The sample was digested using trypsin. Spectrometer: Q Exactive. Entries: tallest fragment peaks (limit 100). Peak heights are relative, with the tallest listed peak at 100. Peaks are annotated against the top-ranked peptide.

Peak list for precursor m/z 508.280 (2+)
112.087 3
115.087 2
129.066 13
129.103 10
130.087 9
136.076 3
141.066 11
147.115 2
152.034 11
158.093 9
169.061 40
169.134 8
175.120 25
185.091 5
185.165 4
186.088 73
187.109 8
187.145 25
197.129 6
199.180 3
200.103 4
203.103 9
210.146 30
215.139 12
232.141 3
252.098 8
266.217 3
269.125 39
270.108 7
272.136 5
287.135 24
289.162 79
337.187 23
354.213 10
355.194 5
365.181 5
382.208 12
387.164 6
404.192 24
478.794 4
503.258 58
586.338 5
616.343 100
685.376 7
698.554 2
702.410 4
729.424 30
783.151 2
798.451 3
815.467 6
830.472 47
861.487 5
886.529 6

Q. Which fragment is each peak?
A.
m/z 616.343: y6
m/z 289.162: y3
m/z 186.088: b2
m/z 503.258: y5
m/z 830.472: y8
m/z 169.061: b2-NH3
m/z 269.125: b3-H2O
m/z 729.424: y7
m/z 187.145: int TI-CO
m/z 175.120: y1
m/z 404.192: y4
m/z 287.135: b3
m/z 382.208: b4-H2O
m/z 215.139: int TI
m/z 158.093: a2
m/z 270.108: b3-NH3
m/z 197.129: int TI-H2O
m/z 387.164: y4-NH3
m/z 272.136: y3-NH3
m/z 112.087: immonium R-NH3
m/z 232.141: y2

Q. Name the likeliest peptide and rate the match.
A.
1. GQTIIVDGGR - secure